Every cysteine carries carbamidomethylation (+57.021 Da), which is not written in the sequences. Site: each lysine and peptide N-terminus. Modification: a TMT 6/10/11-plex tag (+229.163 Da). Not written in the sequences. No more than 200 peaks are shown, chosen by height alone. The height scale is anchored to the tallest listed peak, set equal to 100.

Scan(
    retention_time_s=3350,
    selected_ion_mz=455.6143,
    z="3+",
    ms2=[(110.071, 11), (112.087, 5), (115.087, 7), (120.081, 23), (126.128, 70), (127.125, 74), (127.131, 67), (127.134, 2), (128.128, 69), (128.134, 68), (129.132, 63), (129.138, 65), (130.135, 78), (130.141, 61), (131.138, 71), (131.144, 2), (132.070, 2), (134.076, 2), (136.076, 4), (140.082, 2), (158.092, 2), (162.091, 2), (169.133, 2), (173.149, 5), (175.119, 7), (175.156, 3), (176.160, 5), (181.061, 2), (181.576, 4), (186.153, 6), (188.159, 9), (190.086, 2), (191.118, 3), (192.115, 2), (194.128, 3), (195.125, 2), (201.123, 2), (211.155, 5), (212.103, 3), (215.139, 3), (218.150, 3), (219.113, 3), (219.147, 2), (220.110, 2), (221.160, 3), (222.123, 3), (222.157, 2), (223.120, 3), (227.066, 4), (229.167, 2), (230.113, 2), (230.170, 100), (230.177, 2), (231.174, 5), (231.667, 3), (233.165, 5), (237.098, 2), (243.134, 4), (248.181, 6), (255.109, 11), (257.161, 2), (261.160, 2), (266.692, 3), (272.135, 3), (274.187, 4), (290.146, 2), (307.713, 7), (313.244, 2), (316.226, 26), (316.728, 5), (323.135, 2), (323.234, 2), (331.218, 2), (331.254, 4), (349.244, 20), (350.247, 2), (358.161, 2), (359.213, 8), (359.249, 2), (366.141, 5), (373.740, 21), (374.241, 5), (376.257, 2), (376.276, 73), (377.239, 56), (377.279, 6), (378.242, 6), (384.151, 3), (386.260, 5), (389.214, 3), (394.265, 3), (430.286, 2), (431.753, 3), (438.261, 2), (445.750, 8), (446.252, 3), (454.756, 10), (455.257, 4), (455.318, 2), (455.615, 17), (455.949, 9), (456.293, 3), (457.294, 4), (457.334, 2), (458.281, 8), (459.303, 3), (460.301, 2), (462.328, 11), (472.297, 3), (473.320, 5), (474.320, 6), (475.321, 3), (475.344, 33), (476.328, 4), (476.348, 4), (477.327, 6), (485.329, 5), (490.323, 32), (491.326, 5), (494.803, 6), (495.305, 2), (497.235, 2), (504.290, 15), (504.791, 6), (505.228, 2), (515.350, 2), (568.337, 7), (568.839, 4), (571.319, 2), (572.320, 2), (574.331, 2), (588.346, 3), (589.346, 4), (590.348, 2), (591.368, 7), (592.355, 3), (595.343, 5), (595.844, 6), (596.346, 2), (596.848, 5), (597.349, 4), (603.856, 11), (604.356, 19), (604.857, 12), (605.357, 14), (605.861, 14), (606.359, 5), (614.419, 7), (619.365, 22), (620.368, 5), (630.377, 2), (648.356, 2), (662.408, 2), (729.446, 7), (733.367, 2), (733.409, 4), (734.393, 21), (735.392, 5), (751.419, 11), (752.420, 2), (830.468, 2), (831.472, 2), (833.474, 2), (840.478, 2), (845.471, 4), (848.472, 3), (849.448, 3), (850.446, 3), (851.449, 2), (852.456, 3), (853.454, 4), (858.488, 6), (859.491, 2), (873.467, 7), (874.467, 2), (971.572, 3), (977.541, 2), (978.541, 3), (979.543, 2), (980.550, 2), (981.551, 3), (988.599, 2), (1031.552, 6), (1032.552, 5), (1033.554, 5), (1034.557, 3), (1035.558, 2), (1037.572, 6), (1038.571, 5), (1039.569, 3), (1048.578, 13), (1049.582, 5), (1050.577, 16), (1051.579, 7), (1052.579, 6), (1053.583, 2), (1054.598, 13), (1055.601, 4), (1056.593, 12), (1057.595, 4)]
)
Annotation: 376.276 [y1 +K], 475.344 [y2 +V], 316.226 [y3 2+ +R], 373.740 [y4 2+ +D], 438.261 [y5 2+ +E], 988.599 [y6 +I], 494.803 [y6 2+], 377.239 [b1 +F], 490.323 [b2 +I], 619.365 [b3 +E], 734.393 [b4 +D], 445.750 [b5 2+ +R], 359.249 [y1-NH3], 457.334 [y2-H2O], 614.419 [y3-NH3], 307.713 [y3-NH3 2+], 729.446 [y4-NH3], 858.488 [y5-NH3], 971.572 [y6-NH3], 873.467 [b5-NH3], 349.244 [a1], 462.328 [a2], 591.368 [a3], 455.615 [prec 3+], 215.139 [internal-IE-CO], 243.134 [internal-IE], 272.135 [internal-DR], 358.161 [internal-IED], 112.087 [imm. R-NH3], 120.081 [imm. F], 230.170 [cleaved tag], 126.128 [reporter ion], 127.125 [reporter ion], 127.131 [reporter ion], 127.134 [reporter ion], 128.128 [reporter ion], 128.134 [reporter ion], 129.132 [reporter ion], 129.138 [reporter ion], 130.135 [reporter ion], 130.141 [reporter ion], 131.138 [reporter ion], 131.144 [reporter ion], 231.174 [cleaved tag iso1], 316.728 [y3 2+ iso1], 350.247 [a1 iso1], 374.241 [y4 2+ iso1], 377.279 [y1 iso1], 378.242 [b1 iso1], 446.252 [b5 2+ iso1], 455.949 [prec 3+ iso1], 476.348 [y2 iso1], 491.326 [b2 iso1], 495.305 [y6 2+ iso1], 620.368 [b3 iso1], 735.392 [b4 iso1], 859.491 [y5-NH3 iso1], 874.467 [b5-NH3 iso1]
Sequences that fit:
* FIEDRVK (confidence 99%)
Modified residues: only the fixed ones | Chemical formula: C57[13C]8H107N13[15N]2O16 | Matched intensity: 68% | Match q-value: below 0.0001 | Taxon: Mus musculus

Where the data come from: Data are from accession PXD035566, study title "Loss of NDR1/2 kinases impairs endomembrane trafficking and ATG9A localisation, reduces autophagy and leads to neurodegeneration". The sample was sourced from Mus musculus. Protease for the digest: trypsin. How were the spectra acquired? On Orbitrap Eclipse, using HCD.